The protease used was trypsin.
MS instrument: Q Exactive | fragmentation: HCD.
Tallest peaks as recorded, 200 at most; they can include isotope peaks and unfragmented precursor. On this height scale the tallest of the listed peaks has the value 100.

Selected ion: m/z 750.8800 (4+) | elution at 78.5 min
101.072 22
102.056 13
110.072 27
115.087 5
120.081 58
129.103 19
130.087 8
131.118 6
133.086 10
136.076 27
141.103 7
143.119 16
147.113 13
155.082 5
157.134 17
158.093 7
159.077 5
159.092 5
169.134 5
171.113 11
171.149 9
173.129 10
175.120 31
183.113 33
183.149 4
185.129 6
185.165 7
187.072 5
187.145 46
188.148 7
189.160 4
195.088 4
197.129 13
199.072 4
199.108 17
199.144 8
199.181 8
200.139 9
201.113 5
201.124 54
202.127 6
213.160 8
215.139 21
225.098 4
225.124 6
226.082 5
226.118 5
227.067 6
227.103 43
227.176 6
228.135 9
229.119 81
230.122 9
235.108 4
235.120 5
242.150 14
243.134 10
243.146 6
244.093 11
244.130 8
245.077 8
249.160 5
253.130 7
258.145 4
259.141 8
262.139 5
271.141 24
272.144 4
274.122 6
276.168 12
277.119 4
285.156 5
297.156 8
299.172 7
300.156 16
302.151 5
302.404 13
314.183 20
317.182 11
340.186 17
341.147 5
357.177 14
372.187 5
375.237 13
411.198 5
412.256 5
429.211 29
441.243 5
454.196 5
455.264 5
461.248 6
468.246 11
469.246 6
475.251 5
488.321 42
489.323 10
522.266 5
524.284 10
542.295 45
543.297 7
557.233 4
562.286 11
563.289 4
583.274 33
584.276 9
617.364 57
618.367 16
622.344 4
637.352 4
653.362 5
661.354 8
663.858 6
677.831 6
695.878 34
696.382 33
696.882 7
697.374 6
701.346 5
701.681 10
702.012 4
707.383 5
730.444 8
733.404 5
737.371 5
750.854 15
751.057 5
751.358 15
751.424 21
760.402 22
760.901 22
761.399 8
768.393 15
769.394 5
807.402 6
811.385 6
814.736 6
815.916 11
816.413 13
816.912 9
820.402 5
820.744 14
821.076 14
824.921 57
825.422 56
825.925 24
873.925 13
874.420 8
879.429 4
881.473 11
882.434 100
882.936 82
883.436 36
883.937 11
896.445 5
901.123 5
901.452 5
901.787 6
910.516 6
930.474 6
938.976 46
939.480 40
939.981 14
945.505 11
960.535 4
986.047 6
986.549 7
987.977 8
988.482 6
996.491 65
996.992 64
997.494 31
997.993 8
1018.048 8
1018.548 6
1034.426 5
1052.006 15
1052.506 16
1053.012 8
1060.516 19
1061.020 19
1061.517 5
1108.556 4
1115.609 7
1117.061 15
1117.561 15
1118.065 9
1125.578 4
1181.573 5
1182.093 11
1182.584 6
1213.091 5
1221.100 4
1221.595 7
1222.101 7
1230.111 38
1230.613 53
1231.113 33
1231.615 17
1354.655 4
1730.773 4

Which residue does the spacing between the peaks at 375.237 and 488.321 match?
The difference is 113.084, which corresponds to leucine or isoleucine (L/I), residue mass 113.084.

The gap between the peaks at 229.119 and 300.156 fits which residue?
The distance between the peaks is 71.037, which fits the residue mass of alanine (A), 71.037.

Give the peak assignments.
882.434 -> y_14++, 882.936 -> y_14++ isotope, 229.119 -> b_2+, 996.491 -> y_16++, 996.992 -> y_16++ isotope, 120.081 -> imm F, 824.921 -> y_13++, 617.364 -> y_5+, 825.422 -> y_13++ isotope, 201.124 -> a_2+, 1230.613 -> y_20++ isotope, 938.976 -> y_15++, 542.295 -> b_4+, 227.103 -> internal PE, 488.321 -> y_4+, 939.480 -> y_15++ isotope, 1230.111 -> y_20++, 883.436 -> y_14++ 2nd isotope, 695.878 -> y_11++, 696.382 -> y_11++ isotope, 1231.113 -> y_20++ 2nd isotope, 583.274 -> internal PELQD, 175.120 -> y_1+, 997.494 -> y_16++ 2nd isotope, 429.211 -> internal DAK[GG], 825.925 -> y_13++ 2nd isotope, 101.072 -> imm Q, 760.402 -> y_12++, 760.901 -> y_12++ isotope, 215.139 -> internal EL-CO, 314.183 -> internal AK[GG], 1061.020 -> y_17++ isotope, 1060.516 -> y_17++, 340.186 -> internal PEL, 199.108 -> internal PE-CO, 1231.615 -> y_20++ 3rd isotope, 618.367 -> y_5+ isotope, 300.156 -> b_3+, 1052.506 -> y_17-NH3++ isotope, 1052.006 -> y_17-NH3++, 1117.061 -> y_18++, 768.393 -> b_6+, 1117.561 -> y_18++ isotope, 242.150 -> internal LQ, 357.177 -> internal LQD, 939.981 -> y_15++ 2nd isotope, 873.925 -> y_14-NH3++, 816.413 -> y_13-NH3++, 375.237 -> y_3+, 102.056 -> imm E, 276.168 -> y_2+, 815.916 -> y_13-H2O++, 881.473 -> b_7+, 468.246 -> internal PELQ, 883.937 -> y_14++ 3rd isotope, 244.093 -> internal QD, 524.284 -> b_4-H2O+, 243.134 -> internal EL, 489.323 -> y_4+ isotope, 228.135 -> internal NI, 1118.065 -> y_18++ 2nd isotope, 584.276 -> internal PELQD isotope, 816.912 -> y_13-NH3++ isotope, 200.139 -> internal NI-CO, 230.122 -> b_2+ isotope, 1053.012 -> y_17-NH3++ 2nd isotope, 213.160 -> internal IV, 987.977 -> y_16-NH3++, 245.077 -> internal DE, 874.420 -> y_14-NH3++ isotope, 730.444 -> y_6+, 761.399 -> y_12++ 2nd isotope, 259.141 -> y_2-NH3+, 997.993 -> y_16++ 3rd isotope, 1221.595 -> y_20-NH3++, 543.297 -> b_4+ isotope, 696.882 -> y_11++ 2nd isotope, 185.165 -> internal IV-CO, 158.093 -> y_1-NH3+, 1222.101 -> y_20-NH3++ isotope, 901.787 -> y_21+++ 2nd isotope, 202.127 -> a_2+ isotope, 988.482 -> y_16-NH3++ isotope, 469.246 -> internal K[GG]PE, 225.124 -> internal EL-H2O, 227.067 -> internal DE-H2O, 901.452 -> y_21+++ isotope, 441.243 -> b_7++, 1181.573 -> y_19++, 1061.517 -> y_17++ 2nd isotope, 187.072 -> internal DA, 769.394 -> b_6+ isotope, 159.077 -> internal DA-CO, 901.123 -> y_21+++, 820.402 -> y_20+++, 622.344 -> y_10++, 1221.100 -> y_20-H2O++, 277.119 -> internal EF, 1108.556 -> y_18-NH3++, 1354.655 -> b_22-NH3++

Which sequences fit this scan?
  LDAK[GG]PELQDLDEEFRENNIEIVTR [almost certain]

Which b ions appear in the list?
b2, b3, b4, b6 and b7.

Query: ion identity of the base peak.
m/z 882.434: y_14++, the last 14 residues (DEEFRENNIEIVTR), charge 2+.